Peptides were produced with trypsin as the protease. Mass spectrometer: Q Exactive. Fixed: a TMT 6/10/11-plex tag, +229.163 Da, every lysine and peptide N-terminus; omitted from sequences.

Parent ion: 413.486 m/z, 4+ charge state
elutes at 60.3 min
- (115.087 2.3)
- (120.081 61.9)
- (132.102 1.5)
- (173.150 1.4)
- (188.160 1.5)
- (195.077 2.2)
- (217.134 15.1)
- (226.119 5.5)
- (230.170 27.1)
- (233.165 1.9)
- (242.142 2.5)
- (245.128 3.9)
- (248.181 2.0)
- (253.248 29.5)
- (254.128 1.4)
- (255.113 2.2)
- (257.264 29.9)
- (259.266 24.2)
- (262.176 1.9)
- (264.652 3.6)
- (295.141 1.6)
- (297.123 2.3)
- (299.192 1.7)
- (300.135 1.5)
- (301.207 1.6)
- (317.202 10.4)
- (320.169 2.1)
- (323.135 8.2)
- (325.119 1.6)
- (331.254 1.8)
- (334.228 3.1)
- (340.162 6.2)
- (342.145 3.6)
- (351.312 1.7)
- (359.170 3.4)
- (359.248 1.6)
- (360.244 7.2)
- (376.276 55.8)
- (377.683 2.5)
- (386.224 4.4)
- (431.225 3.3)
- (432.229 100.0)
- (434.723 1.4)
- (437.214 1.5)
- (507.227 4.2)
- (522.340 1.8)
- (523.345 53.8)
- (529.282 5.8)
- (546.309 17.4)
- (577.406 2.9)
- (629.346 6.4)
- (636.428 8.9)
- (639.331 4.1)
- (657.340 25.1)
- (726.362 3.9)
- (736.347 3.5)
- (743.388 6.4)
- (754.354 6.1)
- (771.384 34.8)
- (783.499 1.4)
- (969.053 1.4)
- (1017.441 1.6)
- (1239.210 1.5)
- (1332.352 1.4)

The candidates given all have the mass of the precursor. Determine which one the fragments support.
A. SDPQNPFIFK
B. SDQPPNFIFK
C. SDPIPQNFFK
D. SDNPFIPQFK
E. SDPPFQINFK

A

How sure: very high
Annotated peaks: b2 = 432.229, Imm-F = 120.081, y1 = 376.276, y2 = 523.345, b5 = 771.384, intact tag = 230.170, b4 = 657.340, int PF-28 = 217.134, b1 = 317.202, y3 = 636.428, a5 = 743.388, a4 = 629.346, int PQN = 340.162, b5-17 = 754.354, b3 = 529.282, int PQ = 226.119, b4-18 = 639.331, int PF = 245.128, int NPF = 359.170, y2(2+) = 262.176, y1-17 = 359.248, int PQNP = 437.214, y4 = 783.499